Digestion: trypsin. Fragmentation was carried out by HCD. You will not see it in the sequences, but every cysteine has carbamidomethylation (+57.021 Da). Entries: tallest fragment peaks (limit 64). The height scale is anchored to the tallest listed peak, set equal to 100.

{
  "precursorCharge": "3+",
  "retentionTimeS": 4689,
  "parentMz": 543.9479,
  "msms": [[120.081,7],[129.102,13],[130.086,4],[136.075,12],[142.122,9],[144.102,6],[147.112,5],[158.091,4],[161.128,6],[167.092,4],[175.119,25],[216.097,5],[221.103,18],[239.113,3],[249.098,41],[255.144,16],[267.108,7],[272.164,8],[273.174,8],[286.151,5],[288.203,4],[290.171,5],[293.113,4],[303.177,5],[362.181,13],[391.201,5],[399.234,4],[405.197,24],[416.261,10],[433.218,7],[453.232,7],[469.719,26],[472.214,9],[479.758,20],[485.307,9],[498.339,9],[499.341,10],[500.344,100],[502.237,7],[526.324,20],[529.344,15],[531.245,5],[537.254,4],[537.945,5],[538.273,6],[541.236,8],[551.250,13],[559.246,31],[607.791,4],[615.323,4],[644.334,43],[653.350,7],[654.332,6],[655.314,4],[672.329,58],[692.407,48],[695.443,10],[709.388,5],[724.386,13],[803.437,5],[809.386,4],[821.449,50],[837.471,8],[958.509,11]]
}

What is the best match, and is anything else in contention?
RDAESIHQ[Deamidated]YLLQR - 99%

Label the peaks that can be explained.
672.329 b6, 821.449 y6, 692.407 y5, 644.334 y10^2, 559.246 b5, 469.719 b8^2, 175.119 y1, 405.197 b7^2, 479.758 y7^2, 529.344 y4, 551.250 b9^2, 136.075 imm(Y), 958.509 y7, 416.261 y3, 472.214 b4, 541.236 b5-H2O, 267.108 int(HQ[Deamidated]), 538.273 precursor-NH3^3, 286.151 y2-NH3, 303.177 y2, 537.945 precursor-H2O^3, 399.234 y3-NH3, 293.113 int(Q[Deamidated]Y), 809.386 b7, 158.091 y1-NH3, 607.791 b10^2, 239.113 int(HQ[Deamidated]-CO)

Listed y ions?
y1, y2, y3, y4, y5, y6, y7 and y10.